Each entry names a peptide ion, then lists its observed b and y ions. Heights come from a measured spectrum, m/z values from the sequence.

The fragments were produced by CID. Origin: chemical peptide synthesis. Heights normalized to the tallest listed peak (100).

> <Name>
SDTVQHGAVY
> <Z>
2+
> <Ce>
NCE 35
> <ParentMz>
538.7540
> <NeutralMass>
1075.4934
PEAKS
895.43 (100%) = b9
796.36 (60%) = b8
448.22 (50%) = b9++
182.08 (36%) = y1
281.15 (31%) = y2
398.68 (7%) = b8++
674.33 (6%) = y6
437.72 (5%) = y8++
874.44 (5%) = y8
337.67 (4%) = y6++
668.30 (4%) = b6
773.39 (4%) = y7
304.11 (3%) = b3
403.18 (3%) = b4
546.27 (3%) = y5
203.07 (2%) = b2
409.21 (2%) = y4
495.24 (2%) = y9++
725.32 (2%) = b7

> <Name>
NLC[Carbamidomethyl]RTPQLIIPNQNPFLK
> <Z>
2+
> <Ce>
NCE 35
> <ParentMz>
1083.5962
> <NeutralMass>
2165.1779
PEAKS
1209.68 (100%) = b10
957.52 (80%) = y8
1096.59 (20%) = b9
1070.60 (19%) = y9
1662.87 (15%) = b14
983.51 (13%) = b8
811.97 (12%) = y14++
504.32 (11%) = y4
1010.54 (10%) = b17++
1548.83 (7%) = b13
1521.88 (6%) = y13
618.36 (5%) = y5
645.31 (5%) = b5
1183.68 (5%) = y10
544.27 (4%) = b4
954.00 (4%) = b16++
970.03 (4%) = y16++
860.46 (3%) = y7
870.43 (3%) = b7
1296.77 (3%) = y11
1420.77 (3%) = b12
710.89 (2%) = b12++
742.37 (2%) = b6
746.42 (2%) = y6
831.94 (2%) = b14++
880.47 (2%) = b15++
1306.73 (2%) = b11
1622.93 (2%) = y14
592.35 (1%) = y10++
890.02 (1%) = y15++

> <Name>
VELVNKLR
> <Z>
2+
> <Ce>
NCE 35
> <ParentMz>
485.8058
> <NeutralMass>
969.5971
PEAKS
371.75 (100%) = y6++
742.49 (46%) = y6
530.34 (45%) = y4
629.41 (39%) = y5
229.12 (35%) = b2
436.27 (32%) = y7++
342.20 (20%) = b3
288.20 (11%) = y2
441.27 (9%) = b4
175.12 (8%) = y1
416.30 (8%) = y3
796.49 (5%) = b7
265.67 (4%) = y4++
315.21 (3%) = y5++
871.54 (3%) = y7
555.31 (2%) = b5
683.41 (2%) = b6

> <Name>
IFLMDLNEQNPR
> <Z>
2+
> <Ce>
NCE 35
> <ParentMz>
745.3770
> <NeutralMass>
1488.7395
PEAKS
985.47 (100%) = y8
615.30 (90%) = y10++
757.36 (85%) = y6
1218.58 (72%) = b10
1116.51 (70%) = y9
272.17 (54%) = y2
386.21 (51%) = y3
643.32 (48%) = y5
870.44 (45%) = y7
514.27 (44%) = y4
1104.54 (41%) = b9
1229.59 (39%) = y10
733.40 (36%) = b6
374.24 (33%) = b3
261.16 (29%) = b2
620.31 (28%) = b5
688.84 (27%) = y11++
976.48 (20%) = b8
847.44 (19%) = b7
505.28 (9%) = b4
558.76 (8%) = y9++
1315.64 (2%) = b11
493.24 (1%) = y8++

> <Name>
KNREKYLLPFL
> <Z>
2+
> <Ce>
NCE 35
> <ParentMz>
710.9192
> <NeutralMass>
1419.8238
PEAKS
1045.62 (100%) = b8
376.22 (33%) = y3
645.37 (26%) = b10++
571.84 (15%) = b9++
932.53 (14%) = b7
523.31 (11%) = b8++
489.31 (7%) = y4
646.87 (6%) = y10++
279.17 (5%) = y2
656.38 (5%) = b5
819.45 (3%) = b6
528.29 (2%) = b4
589.85 (1%) = y9++
893.55 (1%) = y7

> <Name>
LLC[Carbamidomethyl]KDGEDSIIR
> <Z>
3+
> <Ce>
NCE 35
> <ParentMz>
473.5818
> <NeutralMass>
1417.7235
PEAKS
596.78 (100%) = y10++
653.33 (19%) = y11++
227.18 (13%) = b2
516.77 (8%) = y9++
288.20 (6%) = y2
488.32 (6%) = y4
603.35 (5%) = y5
387.21 (4%) = b3
401.29 (4%) = y3
408.70 (3%) = b7++
466.21 (3%) = b8++
302.18 (2%) = y5++
509.73 (2%) = b9++
566.27 (2%) = b10++
175.12 (1%) = y1
395.21 (1%) = y7++